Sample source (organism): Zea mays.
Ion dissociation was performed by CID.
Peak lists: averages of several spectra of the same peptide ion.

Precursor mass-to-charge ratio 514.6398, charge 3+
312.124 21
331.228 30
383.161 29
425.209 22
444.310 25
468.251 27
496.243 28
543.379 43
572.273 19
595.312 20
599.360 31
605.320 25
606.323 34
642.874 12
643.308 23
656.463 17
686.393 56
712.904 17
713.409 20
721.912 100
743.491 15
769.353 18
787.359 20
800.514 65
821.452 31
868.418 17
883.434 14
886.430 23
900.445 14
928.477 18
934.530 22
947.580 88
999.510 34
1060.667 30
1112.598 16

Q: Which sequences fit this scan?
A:
1) VASSHLFGSIVLLAK, 99%

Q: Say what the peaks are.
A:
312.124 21 internal SSH
331.228 30 y3
383.161 29 internal ASSH
425.209 22 internal SSHL
444.310 25 y4
468.251 27 unassigned
496.243 28 unassigned
543.379 43 y5
572.273 19 unassigned
595.312 20 b6
599.360 31 y11(2+)
605.320 25 unassigned
606.323 34 unassigned
642.874 12 y12(2+)
643.308 23 unassigned
656.463 17 y6
686.393 56 y13(2+)
712.904 17 y14-H2O(2+)
713.409 20 y14-H2O(2+)+i
721.912 100 y14(2+)
743.491 15 y7
769.353 18 unassigned
787.359 20 unassigned
800.514 65 y8
821.452 31 unassigned
868.418 17 b9-H2O
883.434 14 unassigned
886.430 23 b9
900.445 14 unassigned
928.477 18 unassigned
934.530 22 unassigned
947.580 88 y9
999.510 34 b10
1060.667 30 y10
1112.598 16 unassigned

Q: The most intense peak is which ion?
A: The peak at m/z 721.912 comes from y14(2+), that is, the last 14 residues (ASSHLFGSIVLLAK), charge 2+.